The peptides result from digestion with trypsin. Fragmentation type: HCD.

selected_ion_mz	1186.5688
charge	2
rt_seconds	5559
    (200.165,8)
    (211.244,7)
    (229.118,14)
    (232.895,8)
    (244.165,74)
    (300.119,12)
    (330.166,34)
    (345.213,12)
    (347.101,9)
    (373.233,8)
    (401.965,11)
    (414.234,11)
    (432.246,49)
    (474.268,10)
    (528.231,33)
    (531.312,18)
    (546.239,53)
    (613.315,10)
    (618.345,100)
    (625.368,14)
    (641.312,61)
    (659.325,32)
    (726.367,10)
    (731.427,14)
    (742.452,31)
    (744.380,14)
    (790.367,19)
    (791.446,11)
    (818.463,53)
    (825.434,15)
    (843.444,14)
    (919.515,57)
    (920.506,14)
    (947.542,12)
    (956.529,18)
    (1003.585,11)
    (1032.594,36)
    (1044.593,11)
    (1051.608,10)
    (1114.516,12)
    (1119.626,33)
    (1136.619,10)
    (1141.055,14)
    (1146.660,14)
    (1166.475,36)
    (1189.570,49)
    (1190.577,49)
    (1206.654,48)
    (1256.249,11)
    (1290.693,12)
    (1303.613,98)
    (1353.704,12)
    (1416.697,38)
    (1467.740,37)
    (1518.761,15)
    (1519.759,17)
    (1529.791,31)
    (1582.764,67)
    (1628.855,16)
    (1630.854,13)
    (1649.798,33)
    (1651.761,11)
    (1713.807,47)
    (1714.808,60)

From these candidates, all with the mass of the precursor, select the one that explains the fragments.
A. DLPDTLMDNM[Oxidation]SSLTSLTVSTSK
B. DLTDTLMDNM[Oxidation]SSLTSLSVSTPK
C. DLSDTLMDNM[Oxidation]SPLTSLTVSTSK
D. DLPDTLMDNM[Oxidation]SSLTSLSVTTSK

Pick B, DLTDTLMDNM[Oxidation]SSLTSLSVSTPK.

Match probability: 99%
Annotated peaks: 229.118 (b2); 244.165 (y2); 330.166 (b3); 345.213 (y3); 414.234 (y4-18); 432.246 (y4); 528.231 (b5-18); 531.312 (y5); 546.239 (b5); 618.345 (y6); 641.312 (b6-18); 659.325 (b6); 731.427 (y7); 790.367 (b7); 818.463 (y8); 919.515 (y9); 1032.594 (y10); 1119.626 (y11); 1166.475 (b10); 1206.654 (y12); 1353.704 (y13); 1467.740 (y14); 1518.761 (y15-64); 1519.759 (y15-64 M+1); 1582.764 (y15); 1649.798 (y16-64); 1713.807 (y16); 1714.808 (y16 M+1)